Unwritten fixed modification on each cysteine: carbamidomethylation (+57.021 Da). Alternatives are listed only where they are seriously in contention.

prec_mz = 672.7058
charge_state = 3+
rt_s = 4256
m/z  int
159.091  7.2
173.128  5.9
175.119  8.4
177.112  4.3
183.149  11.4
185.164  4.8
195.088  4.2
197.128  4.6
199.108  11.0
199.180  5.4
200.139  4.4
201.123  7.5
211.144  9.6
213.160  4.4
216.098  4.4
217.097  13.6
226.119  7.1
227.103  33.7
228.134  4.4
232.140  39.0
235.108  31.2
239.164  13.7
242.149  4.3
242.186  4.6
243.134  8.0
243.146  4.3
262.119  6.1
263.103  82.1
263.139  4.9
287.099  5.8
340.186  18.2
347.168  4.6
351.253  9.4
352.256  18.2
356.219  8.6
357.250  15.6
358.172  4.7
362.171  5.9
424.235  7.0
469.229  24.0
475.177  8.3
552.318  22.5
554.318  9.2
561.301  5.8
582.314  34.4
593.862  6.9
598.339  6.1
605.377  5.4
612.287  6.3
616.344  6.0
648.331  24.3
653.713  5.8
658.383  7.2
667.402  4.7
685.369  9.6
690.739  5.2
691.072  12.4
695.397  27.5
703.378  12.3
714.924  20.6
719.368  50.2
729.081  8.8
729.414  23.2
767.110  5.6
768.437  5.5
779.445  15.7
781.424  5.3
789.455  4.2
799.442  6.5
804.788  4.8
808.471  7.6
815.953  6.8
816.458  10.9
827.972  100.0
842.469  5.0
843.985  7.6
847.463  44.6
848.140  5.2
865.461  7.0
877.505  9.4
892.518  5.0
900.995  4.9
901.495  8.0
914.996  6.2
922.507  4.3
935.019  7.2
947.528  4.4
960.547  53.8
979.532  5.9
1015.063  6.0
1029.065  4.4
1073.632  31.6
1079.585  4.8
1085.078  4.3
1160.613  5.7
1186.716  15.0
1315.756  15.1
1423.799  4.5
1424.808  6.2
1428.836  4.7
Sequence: FDVPEIELIIKASTIDGR
P(correct): 99%
Also possible: none in contention
Modifications: none
Calculated mass: 2015.0939 Da
Precursor mass error: +0.8 ppm
Matched intensity: 63%
Protein match: Chloride intracellular channel Clic (Clic, Q9VY78)
Residues: 18-35
Taxon: Drosophila melanogaster
Precursor neutral mass: 2015.096 Da
Ions assigned:
y1: 175.12
y2: 232.14
y3: 347.17
y5: 561.30
y6: 648.33
y7: 719.37
y8: 847.46
y8++: 424.24
y9: 960.55
y10: 1073.63
y11: 1186.72
y11++: 593.86
y12: 1315.76
y12++: 658.38
y13: 1428.84
y13++: 714.92
y14++: 779.45
y15++: 827.97
y15+++: 552.32
y16++: 877.51
y17++: 935.02
b2: 263.10
b3: 362.17
a2: 235.11
internal-VP: 197.13
internal-PE-CO: 199.11
internal-KA: 200.14
internal-PE: 227.10
internal-IK: 242.19
internal-EI: 243.13
internal-PEI: 340.19
internal-IEL: 356.22
internal-PEIE: 469.23
internal-PEIEL: 582.31
internal-PEIELI: 695.40

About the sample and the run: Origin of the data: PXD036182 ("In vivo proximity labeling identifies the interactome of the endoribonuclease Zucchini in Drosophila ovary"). organism=Drosophila melanogaster. The sample: material: ovary; genotype: transgenic Zucchini-TurboID; treatment: bait: Zucchini-TurboID; extract: streptavidin-enriched biotinylated peptides. The protease here was trypsin. Instrument: Orbitrap Eclipse; fragmentation: HCD.